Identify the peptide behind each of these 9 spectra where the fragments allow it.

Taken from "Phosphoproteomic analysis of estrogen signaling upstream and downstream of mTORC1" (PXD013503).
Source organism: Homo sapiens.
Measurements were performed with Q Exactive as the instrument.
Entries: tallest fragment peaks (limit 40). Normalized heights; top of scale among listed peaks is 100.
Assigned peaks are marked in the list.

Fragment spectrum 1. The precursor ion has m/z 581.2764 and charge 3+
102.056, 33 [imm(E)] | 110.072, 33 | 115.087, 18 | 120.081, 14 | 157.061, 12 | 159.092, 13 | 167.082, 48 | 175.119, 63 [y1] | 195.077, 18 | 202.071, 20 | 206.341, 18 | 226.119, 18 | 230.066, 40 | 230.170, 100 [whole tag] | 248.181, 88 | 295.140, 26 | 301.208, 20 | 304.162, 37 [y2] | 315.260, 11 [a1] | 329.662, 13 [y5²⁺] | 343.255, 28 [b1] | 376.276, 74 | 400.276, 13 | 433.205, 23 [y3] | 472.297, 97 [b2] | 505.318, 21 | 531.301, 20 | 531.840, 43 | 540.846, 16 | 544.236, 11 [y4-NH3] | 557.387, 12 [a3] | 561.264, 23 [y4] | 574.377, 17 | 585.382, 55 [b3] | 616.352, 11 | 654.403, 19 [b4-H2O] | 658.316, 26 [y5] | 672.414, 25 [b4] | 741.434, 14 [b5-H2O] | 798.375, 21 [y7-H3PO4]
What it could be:
#1 (tmt)-LELSSSAS(ph)PQEER, 90%

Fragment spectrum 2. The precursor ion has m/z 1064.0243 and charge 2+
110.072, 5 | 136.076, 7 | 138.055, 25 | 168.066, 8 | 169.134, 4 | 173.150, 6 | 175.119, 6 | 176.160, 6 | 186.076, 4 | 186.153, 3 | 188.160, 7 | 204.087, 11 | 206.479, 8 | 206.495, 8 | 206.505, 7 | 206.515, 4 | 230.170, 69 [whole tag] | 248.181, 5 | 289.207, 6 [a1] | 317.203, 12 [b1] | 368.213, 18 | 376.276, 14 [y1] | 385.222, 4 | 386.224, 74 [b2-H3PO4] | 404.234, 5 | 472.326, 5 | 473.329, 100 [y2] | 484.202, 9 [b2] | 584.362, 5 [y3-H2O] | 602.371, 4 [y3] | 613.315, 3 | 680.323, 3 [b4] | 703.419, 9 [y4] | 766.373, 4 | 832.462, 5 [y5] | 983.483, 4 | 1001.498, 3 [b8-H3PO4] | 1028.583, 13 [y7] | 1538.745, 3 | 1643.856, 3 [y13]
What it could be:
#1 (tmt)-SS(ph)PVC(cam)STAPVETEPK(tmt), 95%

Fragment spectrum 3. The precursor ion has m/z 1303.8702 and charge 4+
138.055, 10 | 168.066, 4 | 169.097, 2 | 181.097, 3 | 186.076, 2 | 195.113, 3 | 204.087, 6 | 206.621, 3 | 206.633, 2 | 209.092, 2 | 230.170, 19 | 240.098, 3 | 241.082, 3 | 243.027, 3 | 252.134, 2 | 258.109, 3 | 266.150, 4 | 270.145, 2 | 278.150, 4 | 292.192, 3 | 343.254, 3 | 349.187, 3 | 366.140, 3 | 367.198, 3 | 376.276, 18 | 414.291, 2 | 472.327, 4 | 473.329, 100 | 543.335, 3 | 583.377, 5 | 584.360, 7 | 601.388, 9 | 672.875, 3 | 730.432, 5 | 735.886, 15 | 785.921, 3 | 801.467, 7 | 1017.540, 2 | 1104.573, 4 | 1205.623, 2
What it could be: no reliable match

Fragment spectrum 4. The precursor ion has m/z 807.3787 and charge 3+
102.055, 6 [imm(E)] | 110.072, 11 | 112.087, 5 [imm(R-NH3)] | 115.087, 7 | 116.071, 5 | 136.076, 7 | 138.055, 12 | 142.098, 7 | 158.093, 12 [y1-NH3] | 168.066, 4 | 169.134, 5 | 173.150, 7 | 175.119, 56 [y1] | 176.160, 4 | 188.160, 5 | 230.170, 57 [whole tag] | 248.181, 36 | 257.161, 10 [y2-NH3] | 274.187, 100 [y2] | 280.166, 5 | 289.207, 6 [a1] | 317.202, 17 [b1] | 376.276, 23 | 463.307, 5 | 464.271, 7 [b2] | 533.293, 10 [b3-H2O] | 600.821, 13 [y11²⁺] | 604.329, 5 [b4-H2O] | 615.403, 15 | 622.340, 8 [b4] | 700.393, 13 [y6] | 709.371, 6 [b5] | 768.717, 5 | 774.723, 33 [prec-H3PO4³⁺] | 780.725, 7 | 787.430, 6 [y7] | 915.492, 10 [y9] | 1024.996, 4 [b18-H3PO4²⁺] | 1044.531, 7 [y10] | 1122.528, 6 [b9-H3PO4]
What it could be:
#1 (tmt)-SFSASQS(ph)TDREGASPVTEVR, 60%
#2 (tmt)-SFSASQST(ph)DREGASPVTEVR, 20%
#3 (tmt)-SFSAS(ph)QSTDREGASPVTEVR, 10%
Positional isomers that this scan does not fully resolve.

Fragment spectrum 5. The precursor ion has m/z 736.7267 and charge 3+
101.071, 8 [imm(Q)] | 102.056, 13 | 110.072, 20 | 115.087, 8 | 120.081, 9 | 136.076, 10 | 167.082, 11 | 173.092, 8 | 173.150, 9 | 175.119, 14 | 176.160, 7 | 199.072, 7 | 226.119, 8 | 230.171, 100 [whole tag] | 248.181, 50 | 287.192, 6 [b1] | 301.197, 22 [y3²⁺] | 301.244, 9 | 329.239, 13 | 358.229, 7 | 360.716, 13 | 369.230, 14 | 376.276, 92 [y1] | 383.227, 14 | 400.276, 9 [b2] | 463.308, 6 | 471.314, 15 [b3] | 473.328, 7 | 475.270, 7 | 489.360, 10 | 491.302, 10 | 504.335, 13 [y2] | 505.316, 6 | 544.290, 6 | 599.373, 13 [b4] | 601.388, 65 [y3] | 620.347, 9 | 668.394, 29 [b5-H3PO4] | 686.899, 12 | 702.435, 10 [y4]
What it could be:
#1 (tmt)-GLAQS(ph)PPSSSLTATPQK(tmt), 98%

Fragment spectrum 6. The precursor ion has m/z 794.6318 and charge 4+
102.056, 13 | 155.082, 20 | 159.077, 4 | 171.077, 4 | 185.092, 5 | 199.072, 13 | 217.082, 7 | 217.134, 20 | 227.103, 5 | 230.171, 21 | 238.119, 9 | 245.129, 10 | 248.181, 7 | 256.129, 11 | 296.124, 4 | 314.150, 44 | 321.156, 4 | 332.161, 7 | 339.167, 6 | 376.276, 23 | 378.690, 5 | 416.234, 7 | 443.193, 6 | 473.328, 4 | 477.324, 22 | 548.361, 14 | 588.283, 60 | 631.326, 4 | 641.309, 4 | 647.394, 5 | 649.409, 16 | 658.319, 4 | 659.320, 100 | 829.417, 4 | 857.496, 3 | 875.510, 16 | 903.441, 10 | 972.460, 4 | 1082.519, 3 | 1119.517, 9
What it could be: no reliable match

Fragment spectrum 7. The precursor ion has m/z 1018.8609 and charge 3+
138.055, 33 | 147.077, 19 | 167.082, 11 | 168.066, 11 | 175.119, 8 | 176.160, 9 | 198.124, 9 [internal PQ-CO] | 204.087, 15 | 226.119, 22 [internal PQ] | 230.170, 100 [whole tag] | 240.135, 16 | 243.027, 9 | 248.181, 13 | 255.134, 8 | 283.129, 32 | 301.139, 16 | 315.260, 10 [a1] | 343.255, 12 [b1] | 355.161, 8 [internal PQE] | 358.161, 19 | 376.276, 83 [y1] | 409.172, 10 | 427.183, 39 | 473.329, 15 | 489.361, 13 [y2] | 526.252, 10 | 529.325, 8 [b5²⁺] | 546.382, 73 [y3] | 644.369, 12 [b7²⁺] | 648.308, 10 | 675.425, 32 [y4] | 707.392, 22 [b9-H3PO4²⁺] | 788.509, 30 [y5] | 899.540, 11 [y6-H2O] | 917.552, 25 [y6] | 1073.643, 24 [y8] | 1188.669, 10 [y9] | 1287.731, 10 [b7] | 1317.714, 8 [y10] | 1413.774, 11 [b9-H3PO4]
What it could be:
#1 (tmt)-IK(tmt)NENTEGS(ph)PQEDGVELEGLK(tmt) at M+1, 99%

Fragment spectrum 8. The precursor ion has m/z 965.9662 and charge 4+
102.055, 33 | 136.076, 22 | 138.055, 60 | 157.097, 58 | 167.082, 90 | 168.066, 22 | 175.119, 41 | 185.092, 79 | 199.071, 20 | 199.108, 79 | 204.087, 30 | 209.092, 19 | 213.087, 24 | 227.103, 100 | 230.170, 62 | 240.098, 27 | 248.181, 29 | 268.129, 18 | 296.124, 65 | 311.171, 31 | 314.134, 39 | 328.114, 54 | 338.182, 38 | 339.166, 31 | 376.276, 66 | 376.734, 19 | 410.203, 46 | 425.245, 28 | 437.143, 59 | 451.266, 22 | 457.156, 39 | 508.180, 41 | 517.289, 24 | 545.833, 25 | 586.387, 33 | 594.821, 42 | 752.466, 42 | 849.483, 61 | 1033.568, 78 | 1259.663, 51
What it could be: unknown

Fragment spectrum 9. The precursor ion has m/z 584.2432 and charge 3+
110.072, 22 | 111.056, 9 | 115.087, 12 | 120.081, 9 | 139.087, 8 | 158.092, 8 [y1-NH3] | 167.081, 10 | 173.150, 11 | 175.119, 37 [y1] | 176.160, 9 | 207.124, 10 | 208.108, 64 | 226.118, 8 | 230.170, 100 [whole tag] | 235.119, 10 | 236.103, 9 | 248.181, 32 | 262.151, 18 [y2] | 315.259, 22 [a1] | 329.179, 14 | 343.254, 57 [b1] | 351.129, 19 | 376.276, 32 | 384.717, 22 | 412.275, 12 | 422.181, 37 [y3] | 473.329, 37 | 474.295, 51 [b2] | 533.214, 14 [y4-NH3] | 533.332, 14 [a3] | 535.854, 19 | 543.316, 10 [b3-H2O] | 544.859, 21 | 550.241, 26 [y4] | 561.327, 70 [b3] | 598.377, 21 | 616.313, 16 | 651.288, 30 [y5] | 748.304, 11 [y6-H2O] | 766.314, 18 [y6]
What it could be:
#1 (tmt)-IMSC(cam)S(ph)PDTQC(cam)SR, 95%